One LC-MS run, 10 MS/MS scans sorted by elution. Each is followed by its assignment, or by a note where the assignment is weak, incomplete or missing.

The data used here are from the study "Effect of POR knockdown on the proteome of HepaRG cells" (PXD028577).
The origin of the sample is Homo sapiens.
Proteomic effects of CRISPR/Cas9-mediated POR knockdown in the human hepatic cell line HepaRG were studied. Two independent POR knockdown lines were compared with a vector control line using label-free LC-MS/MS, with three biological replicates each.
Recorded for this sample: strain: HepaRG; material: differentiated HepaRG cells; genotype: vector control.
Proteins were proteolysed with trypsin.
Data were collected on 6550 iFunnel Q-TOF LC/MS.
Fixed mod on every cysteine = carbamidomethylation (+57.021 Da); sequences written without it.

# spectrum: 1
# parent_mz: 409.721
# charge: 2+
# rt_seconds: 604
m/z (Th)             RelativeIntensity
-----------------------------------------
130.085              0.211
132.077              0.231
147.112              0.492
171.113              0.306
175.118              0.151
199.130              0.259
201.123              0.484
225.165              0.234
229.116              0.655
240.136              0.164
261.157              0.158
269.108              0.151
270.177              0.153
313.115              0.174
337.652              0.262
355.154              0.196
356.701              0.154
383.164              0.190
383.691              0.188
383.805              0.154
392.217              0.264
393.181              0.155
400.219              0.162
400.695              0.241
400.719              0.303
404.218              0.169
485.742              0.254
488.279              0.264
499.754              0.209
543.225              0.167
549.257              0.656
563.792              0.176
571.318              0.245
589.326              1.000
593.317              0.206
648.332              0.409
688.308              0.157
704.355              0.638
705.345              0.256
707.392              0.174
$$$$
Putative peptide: LGVSASER
Estimated confidence: confident
Matched intensity: 22% | Precursor neutral mass: 817.427 Da
Fragment ions:
175.118,y1
549.257,y5
648.332,y6
705.345,y7
171.113,b2
270.177,b3
688.308,y7-NH3
400.719,parent-H2O^2

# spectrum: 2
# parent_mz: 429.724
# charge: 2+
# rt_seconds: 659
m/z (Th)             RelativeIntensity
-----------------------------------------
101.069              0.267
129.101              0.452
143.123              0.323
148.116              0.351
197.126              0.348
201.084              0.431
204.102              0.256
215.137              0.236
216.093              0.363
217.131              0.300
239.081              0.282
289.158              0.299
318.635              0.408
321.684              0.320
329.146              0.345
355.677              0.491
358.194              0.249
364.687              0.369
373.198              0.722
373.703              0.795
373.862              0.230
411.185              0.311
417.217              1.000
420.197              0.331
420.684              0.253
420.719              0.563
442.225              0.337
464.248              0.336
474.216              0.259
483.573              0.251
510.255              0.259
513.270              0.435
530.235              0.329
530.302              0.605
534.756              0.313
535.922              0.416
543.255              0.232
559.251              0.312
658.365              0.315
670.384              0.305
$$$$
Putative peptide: (+42.01)-ASQLQNR
Estimated confidence: confident
Matched intensity: 38% | Precursor neutral mass: 857.433 Da
Fragment ions:
289.158,y2
417.217,y3
530.302,y4
658.365,y5
373.198,y6^2
201.084,b2
329.146,b3
442.225,b4
513.270,y4-NH3
364.687,y6-NH3^2
420.719,parent-H2O^2
101.069,imm. Q

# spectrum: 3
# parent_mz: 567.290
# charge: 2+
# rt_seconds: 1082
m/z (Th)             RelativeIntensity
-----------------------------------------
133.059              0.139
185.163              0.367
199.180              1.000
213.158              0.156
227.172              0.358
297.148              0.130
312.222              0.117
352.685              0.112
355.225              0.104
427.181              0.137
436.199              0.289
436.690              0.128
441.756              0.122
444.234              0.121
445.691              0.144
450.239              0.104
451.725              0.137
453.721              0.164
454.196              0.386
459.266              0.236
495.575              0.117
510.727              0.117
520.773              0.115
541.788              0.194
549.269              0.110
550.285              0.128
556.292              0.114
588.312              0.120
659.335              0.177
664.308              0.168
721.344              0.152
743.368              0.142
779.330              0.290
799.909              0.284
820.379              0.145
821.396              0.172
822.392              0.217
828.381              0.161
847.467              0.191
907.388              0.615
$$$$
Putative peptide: ILQDDLTCR
Estimated confidence: possible
Precursor neutral mass: 1132.565 Da
Fragment ions:
436.199,y3
549.269,y4
664.308,y5
779.330,y6
907.388,y7
454.196,y7^2
227.172,b2
355.225,b3
445.691,y7-NH3^2
199.180,a2

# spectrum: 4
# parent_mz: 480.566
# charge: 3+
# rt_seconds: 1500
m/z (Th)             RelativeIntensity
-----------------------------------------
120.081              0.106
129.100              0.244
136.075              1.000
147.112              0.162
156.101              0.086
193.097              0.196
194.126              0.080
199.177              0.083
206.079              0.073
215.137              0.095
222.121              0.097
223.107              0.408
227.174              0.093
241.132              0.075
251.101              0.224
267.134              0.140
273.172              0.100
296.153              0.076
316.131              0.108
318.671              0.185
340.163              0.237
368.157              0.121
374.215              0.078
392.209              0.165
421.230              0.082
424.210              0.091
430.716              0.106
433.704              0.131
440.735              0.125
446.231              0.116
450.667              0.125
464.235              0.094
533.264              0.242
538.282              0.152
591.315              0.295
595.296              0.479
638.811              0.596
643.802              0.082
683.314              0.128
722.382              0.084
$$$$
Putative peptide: YSDYFKPFSTGK
Estimated confidence: probable
Matched intensity: 50% | Precursor neutral mass: 1438.676 Da
Fragment ions:
147.112,y1
392.209,y4
318.671,y6^2
595.296,y10^2
638.811,y11^2
251.101,b2
129.100,y1-H2O
223.107,a2
120.081,imm. F
136.075,imm. Y

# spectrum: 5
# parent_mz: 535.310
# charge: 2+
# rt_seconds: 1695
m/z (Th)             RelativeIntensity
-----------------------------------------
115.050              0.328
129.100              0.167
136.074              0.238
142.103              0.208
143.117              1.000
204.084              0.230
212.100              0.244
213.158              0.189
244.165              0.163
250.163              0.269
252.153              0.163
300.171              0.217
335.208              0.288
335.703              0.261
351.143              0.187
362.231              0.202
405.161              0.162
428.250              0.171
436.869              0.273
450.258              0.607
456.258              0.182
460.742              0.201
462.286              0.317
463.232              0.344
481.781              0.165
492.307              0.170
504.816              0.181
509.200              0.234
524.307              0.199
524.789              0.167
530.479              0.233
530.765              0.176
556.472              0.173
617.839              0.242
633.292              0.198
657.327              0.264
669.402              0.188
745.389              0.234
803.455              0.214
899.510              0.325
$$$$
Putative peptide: unidentified
Precursor neutral mass: 1068.605 Da

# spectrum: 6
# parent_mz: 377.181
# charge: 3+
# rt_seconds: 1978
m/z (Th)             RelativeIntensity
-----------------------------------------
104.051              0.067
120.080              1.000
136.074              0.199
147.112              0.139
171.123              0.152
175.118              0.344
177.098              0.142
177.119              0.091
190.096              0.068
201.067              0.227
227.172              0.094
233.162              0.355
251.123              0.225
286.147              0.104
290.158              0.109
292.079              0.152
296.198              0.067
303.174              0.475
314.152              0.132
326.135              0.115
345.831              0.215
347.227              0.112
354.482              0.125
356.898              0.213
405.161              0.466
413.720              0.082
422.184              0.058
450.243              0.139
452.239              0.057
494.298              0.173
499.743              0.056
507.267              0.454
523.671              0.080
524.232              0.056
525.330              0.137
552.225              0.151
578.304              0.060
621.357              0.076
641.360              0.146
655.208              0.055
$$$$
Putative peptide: MCLFAGFQR
Estimated confidence: confident
Matched intensity: 49% | Precursor neutral mass: 1128.521 Da
Fragment ions:
175.118,y1
303.174,y2
450.243,y3
507.267,y4
578.304,y5
499.743,y8^2
292.079,b2
405.161,b3
552.225,b4
286.147,y2-NH3
524.232,a4
104.051,imm. M
120.080,imm. F

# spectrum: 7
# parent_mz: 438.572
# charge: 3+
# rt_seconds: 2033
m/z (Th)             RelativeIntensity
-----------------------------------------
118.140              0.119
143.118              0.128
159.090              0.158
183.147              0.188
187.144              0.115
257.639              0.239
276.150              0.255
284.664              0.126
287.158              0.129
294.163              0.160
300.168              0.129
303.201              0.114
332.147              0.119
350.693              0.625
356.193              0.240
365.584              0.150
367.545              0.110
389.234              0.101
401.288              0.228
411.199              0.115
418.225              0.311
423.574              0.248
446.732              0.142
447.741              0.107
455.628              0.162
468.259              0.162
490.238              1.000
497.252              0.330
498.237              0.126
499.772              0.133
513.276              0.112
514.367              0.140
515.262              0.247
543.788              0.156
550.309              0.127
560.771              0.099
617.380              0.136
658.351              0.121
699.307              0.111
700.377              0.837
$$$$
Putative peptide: WIQSVPIWER
Estimated confidence: probable
Matched intensity: 43% | Precursor neutral mass: 1312.694 Da
Fragment ions:
490.238,y3
700.377,y5
350.693,y5^2
300.168,b2
515.262,b4
411.199,b3-NH3
497.252,b4-H2O
498.237,b4-NH3
159.090,imm. W

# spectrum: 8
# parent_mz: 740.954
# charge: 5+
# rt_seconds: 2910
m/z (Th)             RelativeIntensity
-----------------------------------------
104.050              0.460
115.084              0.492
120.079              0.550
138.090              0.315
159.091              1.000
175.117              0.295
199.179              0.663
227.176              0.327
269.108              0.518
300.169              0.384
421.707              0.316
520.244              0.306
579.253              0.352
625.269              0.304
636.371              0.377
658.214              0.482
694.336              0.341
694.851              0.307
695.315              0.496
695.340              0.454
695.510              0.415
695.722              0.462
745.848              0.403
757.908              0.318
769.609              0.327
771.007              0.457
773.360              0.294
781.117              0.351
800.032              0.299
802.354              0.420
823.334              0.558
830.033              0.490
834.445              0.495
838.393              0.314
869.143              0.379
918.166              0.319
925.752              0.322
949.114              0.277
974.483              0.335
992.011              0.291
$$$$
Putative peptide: no confident match
Precursor neutral mass: 3699.734 Da

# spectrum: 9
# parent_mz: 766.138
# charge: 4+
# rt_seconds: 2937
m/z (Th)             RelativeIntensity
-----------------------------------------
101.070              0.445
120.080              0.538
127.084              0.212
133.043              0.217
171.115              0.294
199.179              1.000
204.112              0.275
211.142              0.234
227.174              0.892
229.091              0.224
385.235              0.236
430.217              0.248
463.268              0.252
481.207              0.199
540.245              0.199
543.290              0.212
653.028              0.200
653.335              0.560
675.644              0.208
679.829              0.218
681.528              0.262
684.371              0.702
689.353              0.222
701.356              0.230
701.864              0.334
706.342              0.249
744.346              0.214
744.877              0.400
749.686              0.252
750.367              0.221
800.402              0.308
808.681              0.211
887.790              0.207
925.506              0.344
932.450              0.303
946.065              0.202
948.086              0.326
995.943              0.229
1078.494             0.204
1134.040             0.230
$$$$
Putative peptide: ILSSPWIQICNNFSPIIDYFPGTHNK
Estimated confidence: probable
Matched intensity: 55% | Precursor neutral mass: 3060.523 Da
Fragment ions:
653.335,y6
800.402,y7
1078.494,y9
701.356,y12^2
744.877,y13^2
932.450,y16^2
227.174,b2
684.371,b6
925.506,b8
199.179,a2
211.142,int PI
229.091,int NN
101.070,imm. Q
120.080,imm. F
133.043,imm. C(cam)
701.864,y12^2 iso1

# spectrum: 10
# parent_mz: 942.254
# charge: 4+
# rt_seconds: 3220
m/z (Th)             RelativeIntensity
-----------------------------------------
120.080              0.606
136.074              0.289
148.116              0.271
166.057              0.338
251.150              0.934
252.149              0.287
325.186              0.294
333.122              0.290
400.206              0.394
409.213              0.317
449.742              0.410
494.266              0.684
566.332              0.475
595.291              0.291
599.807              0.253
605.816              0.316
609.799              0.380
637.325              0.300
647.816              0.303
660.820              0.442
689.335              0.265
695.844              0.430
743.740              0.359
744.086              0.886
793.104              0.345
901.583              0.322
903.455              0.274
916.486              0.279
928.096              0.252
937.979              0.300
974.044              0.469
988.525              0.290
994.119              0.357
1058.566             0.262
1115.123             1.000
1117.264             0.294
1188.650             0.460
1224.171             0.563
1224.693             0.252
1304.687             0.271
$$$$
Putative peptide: LHPAPEATVAATCAFPSVQAAVDSTVHILQAAVPVAR
Estimated confidence: possible
Precursor neutral mass: 3764.987 Da
Fragment ions:
1115.123,y22^2
743.740,y22^3
1188.650,y23^2
1224.171,y24^2
251.150,b2
409.213,b8^2
916.486,b9
494.266,b10^2
1058.566,b11
695.844,b14^2
400.206,b8-H2O^2
449.742,b9-H2O^2
937.979,parent-NH3^4
333.122,int ATC
120.080,imm. F